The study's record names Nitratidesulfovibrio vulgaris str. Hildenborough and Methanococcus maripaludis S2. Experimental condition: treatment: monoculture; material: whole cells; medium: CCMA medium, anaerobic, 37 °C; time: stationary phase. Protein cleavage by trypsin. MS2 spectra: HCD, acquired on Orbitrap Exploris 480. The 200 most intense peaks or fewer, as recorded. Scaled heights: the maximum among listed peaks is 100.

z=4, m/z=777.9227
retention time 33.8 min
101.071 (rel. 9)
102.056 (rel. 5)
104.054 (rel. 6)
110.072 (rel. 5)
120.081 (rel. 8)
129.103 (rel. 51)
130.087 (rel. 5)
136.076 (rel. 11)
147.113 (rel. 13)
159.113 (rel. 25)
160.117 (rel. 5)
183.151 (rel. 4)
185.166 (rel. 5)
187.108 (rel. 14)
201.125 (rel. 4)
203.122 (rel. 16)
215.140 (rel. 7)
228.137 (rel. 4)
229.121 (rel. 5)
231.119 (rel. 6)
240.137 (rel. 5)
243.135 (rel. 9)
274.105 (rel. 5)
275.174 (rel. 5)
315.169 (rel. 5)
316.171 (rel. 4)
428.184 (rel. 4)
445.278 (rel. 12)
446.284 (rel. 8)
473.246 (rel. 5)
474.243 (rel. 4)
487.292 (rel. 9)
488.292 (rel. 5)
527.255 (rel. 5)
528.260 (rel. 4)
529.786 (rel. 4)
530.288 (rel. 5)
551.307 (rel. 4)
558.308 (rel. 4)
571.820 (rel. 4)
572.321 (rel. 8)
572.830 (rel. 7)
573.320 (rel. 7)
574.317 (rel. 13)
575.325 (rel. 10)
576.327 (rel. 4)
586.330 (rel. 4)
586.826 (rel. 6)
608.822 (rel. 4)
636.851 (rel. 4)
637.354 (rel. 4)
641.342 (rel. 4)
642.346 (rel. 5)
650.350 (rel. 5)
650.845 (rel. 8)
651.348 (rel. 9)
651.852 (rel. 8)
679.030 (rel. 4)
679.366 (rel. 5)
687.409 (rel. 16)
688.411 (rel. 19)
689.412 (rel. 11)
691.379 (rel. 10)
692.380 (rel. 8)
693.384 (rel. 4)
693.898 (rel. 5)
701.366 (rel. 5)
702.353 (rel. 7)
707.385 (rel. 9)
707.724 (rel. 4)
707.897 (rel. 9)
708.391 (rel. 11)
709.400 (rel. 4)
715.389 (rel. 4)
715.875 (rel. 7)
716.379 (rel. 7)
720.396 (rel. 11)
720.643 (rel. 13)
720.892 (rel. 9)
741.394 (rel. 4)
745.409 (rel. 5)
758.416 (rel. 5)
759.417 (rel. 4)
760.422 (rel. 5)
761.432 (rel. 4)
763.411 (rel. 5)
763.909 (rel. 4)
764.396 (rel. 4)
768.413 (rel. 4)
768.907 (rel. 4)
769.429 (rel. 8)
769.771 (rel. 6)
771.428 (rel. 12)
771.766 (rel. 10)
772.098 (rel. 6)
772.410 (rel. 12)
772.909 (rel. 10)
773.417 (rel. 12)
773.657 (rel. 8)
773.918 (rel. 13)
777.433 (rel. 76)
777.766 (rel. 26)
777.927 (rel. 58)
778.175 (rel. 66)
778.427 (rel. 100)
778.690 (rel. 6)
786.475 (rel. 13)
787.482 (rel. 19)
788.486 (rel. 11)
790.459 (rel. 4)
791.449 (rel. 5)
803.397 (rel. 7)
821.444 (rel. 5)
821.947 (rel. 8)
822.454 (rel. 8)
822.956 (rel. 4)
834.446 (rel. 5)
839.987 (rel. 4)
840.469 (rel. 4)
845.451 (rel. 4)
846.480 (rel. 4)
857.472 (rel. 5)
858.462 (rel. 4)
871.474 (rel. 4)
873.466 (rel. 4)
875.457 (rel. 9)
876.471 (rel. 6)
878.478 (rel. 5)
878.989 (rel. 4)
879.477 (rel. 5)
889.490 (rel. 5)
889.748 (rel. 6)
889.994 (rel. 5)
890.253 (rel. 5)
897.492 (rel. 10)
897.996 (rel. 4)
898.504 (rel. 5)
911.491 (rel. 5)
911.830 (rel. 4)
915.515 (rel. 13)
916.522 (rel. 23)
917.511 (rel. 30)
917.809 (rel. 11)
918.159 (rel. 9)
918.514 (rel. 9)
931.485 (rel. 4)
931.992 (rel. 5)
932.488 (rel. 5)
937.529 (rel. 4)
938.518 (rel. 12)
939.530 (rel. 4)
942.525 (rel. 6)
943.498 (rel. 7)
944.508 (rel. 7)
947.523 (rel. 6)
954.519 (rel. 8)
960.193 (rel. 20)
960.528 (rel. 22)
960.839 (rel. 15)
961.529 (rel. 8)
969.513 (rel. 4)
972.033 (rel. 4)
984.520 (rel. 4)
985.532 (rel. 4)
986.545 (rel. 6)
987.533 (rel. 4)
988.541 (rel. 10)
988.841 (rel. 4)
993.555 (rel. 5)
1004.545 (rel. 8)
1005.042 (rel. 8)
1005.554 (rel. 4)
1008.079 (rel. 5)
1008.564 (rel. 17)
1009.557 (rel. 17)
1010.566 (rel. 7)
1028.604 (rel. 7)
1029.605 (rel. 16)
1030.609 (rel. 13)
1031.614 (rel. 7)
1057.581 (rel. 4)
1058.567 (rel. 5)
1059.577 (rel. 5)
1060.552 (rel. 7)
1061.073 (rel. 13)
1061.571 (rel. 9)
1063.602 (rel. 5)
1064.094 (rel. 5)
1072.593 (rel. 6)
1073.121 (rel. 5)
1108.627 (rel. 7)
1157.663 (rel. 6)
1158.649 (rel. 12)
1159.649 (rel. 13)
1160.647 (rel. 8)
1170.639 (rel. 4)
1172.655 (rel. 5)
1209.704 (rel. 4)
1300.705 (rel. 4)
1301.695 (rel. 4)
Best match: none found
Observed mass: 3107.662 Da